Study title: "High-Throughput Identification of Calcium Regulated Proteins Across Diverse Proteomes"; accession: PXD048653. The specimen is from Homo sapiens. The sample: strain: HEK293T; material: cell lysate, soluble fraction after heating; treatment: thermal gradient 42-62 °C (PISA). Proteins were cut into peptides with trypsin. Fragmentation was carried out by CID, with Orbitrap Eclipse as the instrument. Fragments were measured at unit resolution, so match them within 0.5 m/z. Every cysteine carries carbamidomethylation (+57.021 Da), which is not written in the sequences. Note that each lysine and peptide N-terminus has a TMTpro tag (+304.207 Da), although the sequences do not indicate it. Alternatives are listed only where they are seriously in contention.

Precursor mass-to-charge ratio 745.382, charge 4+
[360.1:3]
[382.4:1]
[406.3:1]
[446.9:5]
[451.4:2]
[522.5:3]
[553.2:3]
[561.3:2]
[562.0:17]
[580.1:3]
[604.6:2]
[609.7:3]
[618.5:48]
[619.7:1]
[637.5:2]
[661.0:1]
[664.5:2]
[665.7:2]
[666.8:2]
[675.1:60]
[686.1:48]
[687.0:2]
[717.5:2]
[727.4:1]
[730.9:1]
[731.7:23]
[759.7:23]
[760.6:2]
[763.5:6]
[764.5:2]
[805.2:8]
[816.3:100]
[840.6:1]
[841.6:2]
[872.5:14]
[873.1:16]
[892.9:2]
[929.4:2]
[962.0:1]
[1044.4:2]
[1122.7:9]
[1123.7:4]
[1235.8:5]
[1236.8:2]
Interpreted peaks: 562.0 b8++, 580.1 y6++, 618.5 b9++, 637.5 y7++, 664.5 b4, 675.1 b10++, 686.1 y8++, 731.7 b11++, 759.7 y9++, 763.5 b5, 764.5 b5 13C, 805.2 b12++, 816.3 y10++, 872.5 y11++, 1122.7 b8, 1123.7 b8 13C, 1235.8 b9, 1236.8 b9 13C
Candidate sequences:
  TSGNVEDDLIIFPDDCEFKR	very high
Mods: only the fixed ones
Molecular formula: C118[13C]14H206N28[15N]4O43S
Monoisotopic mass: 2977.4988 Da
Matched intensity: 85%
From protein: Proteasomal ubiquitin receptor ADRM1 (ADRM1, Q16186)
Species: Homo sapiens
Measured neutral mass: 2977.499 Da
Order not shown by the fragments: T1-N4, E6-D8, D15-R20